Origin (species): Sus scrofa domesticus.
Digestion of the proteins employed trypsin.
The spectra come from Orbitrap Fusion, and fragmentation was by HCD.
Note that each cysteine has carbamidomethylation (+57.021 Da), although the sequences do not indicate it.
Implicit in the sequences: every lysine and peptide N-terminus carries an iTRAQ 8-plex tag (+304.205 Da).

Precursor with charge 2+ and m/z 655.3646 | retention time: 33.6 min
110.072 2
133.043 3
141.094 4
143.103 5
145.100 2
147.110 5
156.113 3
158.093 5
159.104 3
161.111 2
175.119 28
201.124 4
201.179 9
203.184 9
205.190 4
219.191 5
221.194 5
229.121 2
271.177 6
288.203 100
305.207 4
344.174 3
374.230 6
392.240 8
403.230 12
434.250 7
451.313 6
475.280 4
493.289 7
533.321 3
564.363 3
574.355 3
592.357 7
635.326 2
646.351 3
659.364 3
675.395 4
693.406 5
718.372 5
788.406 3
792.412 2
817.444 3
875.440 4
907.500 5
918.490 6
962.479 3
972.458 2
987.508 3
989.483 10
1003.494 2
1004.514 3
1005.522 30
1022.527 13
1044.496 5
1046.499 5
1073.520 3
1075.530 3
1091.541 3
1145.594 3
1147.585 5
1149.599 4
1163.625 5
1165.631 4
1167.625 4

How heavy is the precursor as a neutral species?
Mass (neutral) 1308.715 Da, computed as (m/z − 1.00728) × 2.

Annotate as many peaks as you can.
288.203	y2
175.119	y1
1022.527	b7
403.230	y3
392.240	b1
592.357	b3
493.289	b2
271.177	y2-NH3
918.490	y8
718.372	y6
907.500	b6
693.406	b4
158.093	y1-NH3
675.395	b4-H2O
201.124	internal TV
475.280	b2-H2O
817.444	y7
646.351	p-H2O++
564.363	a3
574.355	b3-H2O
1004.514	b7-H2O

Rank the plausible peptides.
STVTVDDIR (prob. 99%)

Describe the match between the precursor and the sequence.
The m/z should be 655.3669 in theory, so the error is -3.5 ppm.

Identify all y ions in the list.
y1, y2, y3, y6, y7 and y8.

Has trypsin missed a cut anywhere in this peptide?
Zero.